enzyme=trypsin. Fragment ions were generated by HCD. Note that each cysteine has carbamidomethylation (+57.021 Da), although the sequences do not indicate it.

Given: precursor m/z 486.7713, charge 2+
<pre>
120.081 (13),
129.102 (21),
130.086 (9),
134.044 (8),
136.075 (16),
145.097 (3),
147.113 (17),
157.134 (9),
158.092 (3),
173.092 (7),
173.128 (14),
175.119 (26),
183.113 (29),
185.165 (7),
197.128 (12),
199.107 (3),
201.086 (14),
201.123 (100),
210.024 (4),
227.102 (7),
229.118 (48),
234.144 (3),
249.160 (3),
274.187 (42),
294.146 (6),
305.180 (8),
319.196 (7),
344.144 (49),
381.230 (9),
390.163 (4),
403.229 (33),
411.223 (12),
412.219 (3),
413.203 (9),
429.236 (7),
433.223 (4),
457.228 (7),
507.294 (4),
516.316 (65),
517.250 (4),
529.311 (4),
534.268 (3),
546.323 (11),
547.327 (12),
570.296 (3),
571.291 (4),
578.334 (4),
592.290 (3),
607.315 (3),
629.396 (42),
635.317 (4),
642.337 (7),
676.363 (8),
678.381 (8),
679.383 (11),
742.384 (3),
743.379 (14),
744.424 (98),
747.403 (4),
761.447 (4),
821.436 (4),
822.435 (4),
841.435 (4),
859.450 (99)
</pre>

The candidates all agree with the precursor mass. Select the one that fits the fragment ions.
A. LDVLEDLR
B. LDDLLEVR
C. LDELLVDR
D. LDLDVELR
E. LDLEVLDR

Final answer: B, LDDLLEVR. Number of matched b and y ions: 5 for A, 10 for B, 4 for C, 6 for D and 5 for E.

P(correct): 99%
Ions assigned:
y1: 175.119
y2: 274.187
y3: 403.229
y4: 516.316
y5: 629.396
y6: 744.424
y7: 859.450
b2: 229.118
b3: 344.144
b4: 457.228
y1-NH3: 158.092
y7-H2O: 841.435
a2: 201.123
a4: 429.236